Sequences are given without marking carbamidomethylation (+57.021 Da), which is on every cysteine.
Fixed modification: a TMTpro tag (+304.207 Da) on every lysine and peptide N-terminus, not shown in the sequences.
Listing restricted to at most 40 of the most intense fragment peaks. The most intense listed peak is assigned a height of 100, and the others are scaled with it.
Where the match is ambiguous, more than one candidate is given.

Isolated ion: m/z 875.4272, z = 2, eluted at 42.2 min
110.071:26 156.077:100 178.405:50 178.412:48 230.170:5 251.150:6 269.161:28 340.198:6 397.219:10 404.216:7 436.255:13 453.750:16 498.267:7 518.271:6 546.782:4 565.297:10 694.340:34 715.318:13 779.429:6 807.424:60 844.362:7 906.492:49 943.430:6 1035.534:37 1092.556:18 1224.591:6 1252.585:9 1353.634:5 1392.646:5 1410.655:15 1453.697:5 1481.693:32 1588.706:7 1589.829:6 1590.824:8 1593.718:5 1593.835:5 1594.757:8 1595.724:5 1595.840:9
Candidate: MEEIVEGCTGALH
Certainty: 0.99
Mods: only the fixed ones
Molecular formula: C67[13C]7H121N17[15N]2O25S2
Theoretical neutral mass: 1748.8398 Da
Intensity explained: 73%
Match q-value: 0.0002
Termini: one end was not made by the enzyme
Order taken from the database: none
Marked peaks: 156.08 y1 +H, 269.16 y2 +L, 340.20 y3 +A, 397.22 y4 +G, 498.27 y5 +T, 715.32 y7 +GC, 844.36 y8 +E, 943.43 y9 +V, 436.26 b1 +M, 565.30 b2 +E, 694.34 b3 +E, 807.42 b4 +I, 906.49 b5 +V, 1035.53 b6 +E, 1092.56 b7 +G, 1252.59 b8 +C, 1353.63 b9 +T, 1410.66 b10 +G, 1481.69 b11 +A, 251.15 y2-H2O, 1392.65 b10-H2O, 779.43 a4, 1224.59 a8, 1453.70 a11, 110.07 immonium H

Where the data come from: The specimen is from Homo sapiens. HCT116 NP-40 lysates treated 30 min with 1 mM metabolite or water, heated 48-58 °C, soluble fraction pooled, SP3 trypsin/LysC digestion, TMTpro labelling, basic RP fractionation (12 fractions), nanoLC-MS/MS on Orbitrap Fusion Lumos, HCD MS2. Sample conditions: strain: HCT116; material: cell lysate; extract: soluble fraction after 48-58 °C heat gradient; multiplexed treatments: water control, O-acetyl-ADP-ribose, ADP-ribose, nicotinamide, NAD, AMP (1 mM each). The proteins underwent trypsin digestion. MS instrument: Orbitrap Fusion Lumos | fragmentation: HCD.